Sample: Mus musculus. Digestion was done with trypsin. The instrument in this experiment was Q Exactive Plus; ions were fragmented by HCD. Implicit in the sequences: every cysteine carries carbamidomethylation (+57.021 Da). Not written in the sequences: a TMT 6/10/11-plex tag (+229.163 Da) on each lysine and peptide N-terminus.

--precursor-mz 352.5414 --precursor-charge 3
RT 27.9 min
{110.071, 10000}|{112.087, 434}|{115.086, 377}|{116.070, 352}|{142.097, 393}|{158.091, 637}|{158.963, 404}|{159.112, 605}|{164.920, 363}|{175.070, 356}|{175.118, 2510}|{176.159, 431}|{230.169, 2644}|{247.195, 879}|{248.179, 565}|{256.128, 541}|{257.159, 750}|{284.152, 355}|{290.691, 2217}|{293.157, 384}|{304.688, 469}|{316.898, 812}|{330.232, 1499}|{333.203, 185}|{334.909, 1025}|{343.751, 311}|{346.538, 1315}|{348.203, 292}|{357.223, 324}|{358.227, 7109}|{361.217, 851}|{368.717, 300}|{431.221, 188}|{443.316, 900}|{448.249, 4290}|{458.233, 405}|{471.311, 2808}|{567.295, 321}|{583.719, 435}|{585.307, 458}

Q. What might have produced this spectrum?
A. QLHSSVR (95%)

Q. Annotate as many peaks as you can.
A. 110.071 (immonium H); 358.227 (b1); 448.249 (y4); 471.311 (b2); 230.169 (cleaved tag); 175.118 (y1); 330.232 (a1); 346.538 (precursor-H2O 3+); 443.316 (a2); 361.217 (y3); 257.159 (y2-NH3); 158.091 (y1-NH3); 304.688 (b3 2+); 585.307 (y5); 112.087 (immonium R-NH3); 293.157 (y5 2+); 175.070 (SS internal); 284.152 (y5-H2O 2+); 567.295 (y5-H2O); 348.203 (b4 2+); 431.221 (y4-NH3)

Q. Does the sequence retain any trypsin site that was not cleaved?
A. There are none.

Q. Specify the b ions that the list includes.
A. b1, b2, b3 and b4.